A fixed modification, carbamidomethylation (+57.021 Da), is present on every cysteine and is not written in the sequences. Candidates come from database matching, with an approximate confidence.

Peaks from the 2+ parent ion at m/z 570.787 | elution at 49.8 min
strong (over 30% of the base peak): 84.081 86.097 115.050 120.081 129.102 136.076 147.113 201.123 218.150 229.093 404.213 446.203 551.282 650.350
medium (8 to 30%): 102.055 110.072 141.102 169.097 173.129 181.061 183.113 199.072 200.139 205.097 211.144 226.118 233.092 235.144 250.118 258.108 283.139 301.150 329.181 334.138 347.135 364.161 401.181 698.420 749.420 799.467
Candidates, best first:
1. GGNYVVFGEAK, probability 99%
Mods: none | Formula: C52H77N13O16 | Theoretical neutral mass: 1139.5611 Da | Bonds covered: 8 of 10 | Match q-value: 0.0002 | Taxon: Saccharomyces cerevisiae | Cleavage: one end was not made by the enzyme | Residues whose order the peaks leave open: G8-E9
Peak labels: y2-NH3 201.123, y2 218.150, y1-H2O 129.102, imm. Y 136.076, y6 650.350, b3 229.093, y5 551.282, y4 404.213, imm. F 120.081, y1 147.113, b2 115.050, imm. K-NH3 84.081, FGE internal 334.138, y7 749.420, y2-H2O 200.139, FG internal 205.097, GEA internal 258.108, imm. E 102.055, y3-H2O 329.181

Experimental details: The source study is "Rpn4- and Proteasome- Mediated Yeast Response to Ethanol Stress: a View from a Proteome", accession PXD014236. The sample analysed here came from Saccharomyces cerevisiae. Experimental condition: medium: YPD. The enzyme used for digestion was trypsin. The measurements were made on Q Exactive HF.